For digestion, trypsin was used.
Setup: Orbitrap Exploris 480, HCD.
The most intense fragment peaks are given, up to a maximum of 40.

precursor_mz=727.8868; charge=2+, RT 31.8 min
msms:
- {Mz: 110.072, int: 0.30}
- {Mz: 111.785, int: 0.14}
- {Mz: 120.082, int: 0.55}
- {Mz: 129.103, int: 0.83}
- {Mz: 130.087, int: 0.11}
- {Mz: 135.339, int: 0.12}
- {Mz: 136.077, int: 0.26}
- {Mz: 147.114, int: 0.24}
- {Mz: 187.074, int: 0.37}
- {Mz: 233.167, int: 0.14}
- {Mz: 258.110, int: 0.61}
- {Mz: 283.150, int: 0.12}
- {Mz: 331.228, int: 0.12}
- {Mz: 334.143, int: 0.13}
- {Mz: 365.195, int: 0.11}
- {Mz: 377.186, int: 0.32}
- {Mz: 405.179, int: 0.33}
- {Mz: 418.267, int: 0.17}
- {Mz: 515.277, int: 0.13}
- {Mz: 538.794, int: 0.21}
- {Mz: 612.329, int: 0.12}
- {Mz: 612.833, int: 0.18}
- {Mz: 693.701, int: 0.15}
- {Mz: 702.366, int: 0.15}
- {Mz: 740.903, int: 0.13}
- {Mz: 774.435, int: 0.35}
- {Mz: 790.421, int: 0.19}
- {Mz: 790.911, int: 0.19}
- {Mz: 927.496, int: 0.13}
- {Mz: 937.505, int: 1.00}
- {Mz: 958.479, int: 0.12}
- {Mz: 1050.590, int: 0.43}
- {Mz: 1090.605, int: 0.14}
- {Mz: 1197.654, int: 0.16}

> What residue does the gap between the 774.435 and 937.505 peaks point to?
The spacing comes out at 163.070. That corresponds to tyrosine (Y), residue mass 163.063.

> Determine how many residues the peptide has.
Length: 13 residues.

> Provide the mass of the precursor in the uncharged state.
The neutral mass is 1453.759 Da, from (m/z − 1.00728) × 2.

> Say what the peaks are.
- y8, 937.505
- y1-H2O, 129.103
- b3, 258.110
- imm(F), 120.082
- y9, 1050.590
- b2, 187.074
- y7, 774.435
- b4, 405.179
- a4, 377.186
- imm(Y), 136.077
- y1, 147.114
- y4, 418.267
- y10, 1197.654
- internal-DAF, 334.143
- y1-NH3, 130.087

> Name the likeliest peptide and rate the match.
ADAFIYDQISIAK (confidence 99%)

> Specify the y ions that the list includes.
y1, y4, y7, y8, y9 and y10.

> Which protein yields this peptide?
ABC transporter substrate-binding protein (C3Y92_02800, A0A4P6HIK5, Solidesulfovibrio carbinolicus), residues 195 to 207.

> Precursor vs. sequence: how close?
Theoretical m/z = 727.8799, thus error = +9.4 ppm.